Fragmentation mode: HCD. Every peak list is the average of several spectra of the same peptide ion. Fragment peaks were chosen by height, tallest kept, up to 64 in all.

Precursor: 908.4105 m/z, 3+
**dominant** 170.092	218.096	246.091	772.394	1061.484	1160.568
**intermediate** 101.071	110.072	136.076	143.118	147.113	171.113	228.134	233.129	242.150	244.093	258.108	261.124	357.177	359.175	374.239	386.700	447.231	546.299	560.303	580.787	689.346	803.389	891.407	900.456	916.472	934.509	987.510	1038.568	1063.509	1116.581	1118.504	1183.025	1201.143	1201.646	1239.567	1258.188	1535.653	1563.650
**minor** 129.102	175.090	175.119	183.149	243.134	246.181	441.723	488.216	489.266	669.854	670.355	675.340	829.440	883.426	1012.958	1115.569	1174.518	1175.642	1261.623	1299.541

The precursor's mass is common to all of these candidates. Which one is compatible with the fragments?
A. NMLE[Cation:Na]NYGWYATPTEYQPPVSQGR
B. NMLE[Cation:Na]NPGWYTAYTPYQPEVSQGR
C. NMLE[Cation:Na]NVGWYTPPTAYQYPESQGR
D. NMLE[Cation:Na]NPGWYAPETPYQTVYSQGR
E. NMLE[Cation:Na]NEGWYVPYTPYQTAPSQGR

NMLE[Cation:Na]NPGWYTAYTPYQPEVSQGR, listed as B.

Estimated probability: 0.99
Fragment matches: {"101.07": "Q immonium", "136.08": "Y immonium", "175.12": "y1", "218.10": "a2", "233.13": "int. PY-CO", "246.09": "b2", "261.12": "int. PY", "359.18": "b3", "386.70": "y7++", "441.72": "y8-H2O++", "447.23": "y4", "546.30": "y5", "580.79": "y10++", "675.34": "y6", "772.39": "y7", "883.43": "y8-NH3", "900.46": "y8", "1063.51": "y9", "1160.57": "y10", "1174.52": "y20-NH3++", "1183.03": "y20++", "1239.57": "y21++", "1261.62": "y11", "1299.54": "b11", "1535.65": "a13", "1563.65": "b13"}